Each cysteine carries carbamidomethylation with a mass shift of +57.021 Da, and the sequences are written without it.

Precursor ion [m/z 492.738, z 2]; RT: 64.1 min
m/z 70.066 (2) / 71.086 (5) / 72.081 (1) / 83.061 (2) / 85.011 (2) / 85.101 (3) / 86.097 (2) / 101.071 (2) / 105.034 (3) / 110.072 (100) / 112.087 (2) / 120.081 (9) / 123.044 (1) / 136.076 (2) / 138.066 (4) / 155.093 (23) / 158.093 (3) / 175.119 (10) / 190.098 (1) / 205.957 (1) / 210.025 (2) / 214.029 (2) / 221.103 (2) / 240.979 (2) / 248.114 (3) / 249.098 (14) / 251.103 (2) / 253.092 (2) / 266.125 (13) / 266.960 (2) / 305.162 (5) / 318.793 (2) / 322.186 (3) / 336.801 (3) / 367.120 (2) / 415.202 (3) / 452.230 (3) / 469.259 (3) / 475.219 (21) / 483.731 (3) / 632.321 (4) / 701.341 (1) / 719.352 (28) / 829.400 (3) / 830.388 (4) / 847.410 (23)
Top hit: HQSYFFR, 99%
Modifications: none | Molecular formula: C47H61N13O11 | Bond coverage: 6 of 6 | Residues the ladder does not order: none
Marked peaks:
ion	m/z
imm(Q)	101.071
imm(H)	110.072
imm(R-NH3)	112.087
imm(F)	120.081
imm(Y)	136.076
y1-NH3	158.093
y1	175.119
b2-H2O	248.114
b2-NH3	249.098
int(SY)	251.103
b2	266.125
y2-NH3	305.162
y2	322.186
y6-H2O++	415.202
y3-NH3	452.230
y3	469.259
precursor-H2O++	483.731
y4	632.321
y5-H2O	701.341
y5	719.352
y6-H2O	829.400
y6-NH3	830.388
y6	847.410

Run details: Species in the dataset: Leishmania tarentolae and Trypanosoma cruzi strain CL Brener. Proteins precipitated with ammonium acetate in methanol, trypsin digested, analysed by nanoLC-MS/MS on a Q Exactive Plus with EASY-nLC 1000. Digestion enzyme: trypsin.